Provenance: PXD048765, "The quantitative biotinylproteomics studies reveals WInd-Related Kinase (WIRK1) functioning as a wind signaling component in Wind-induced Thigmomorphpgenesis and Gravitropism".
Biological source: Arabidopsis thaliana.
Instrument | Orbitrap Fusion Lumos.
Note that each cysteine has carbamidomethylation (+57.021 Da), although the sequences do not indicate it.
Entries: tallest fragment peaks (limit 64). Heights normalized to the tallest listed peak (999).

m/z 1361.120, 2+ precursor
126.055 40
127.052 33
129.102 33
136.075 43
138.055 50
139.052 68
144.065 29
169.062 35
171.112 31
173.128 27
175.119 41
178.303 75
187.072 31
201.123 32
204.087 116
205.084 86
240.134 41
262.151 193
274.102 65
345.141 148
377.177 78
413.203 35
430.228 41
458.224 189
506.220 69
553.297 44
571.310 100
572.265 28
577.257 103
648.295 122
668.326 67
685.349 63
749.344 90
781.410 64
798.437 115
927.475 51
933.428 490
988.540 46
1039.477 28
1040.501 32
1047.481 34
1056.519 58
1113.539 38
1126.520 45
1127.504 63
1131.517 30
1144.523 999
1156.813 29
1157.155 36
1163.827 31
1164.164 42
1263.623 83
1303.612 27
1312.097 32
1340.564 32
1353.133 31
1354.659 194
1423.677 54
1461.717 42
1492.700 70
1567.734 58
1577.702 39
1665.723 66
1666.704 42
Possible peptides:
1. SDAALLNLEEGSS[Phospho]PIPNPSTAAEDSR, fairly high
Molecular formula: C109H178N31O48P
Monoisotopic mass: 2720.2178 Da
Matched intensity: 73%
Residues the ladder does not order: S1-A3, S12-S13, P14-I15, P18-S19
Fragment assignments:
175.119,y1
187.072,internal DA
262.151,y2
274.102,b3
345.141,b4
377.177,y3
430.228,a5
458.224,b5
506.220,y4
553.297,b6-H2O
571.310,b6
577.257,y5
648.295,y6
668.326,b7-NH3
685.349,b7
749.344,y7
781.410,b8-NH3
798.437,b8
927.475,b9
933.428,y9
1047.481,y10
1056.519,b10
1113.539,b11
1126.520,y11-H2O
1127.504,y11-NH3
1144.523,y11
1354.659,y13
1423.677,y14-H3PO4
1567.734,y16-H3PO4
1577.702,b15
1665.723,y16
1666.704,y16 iso1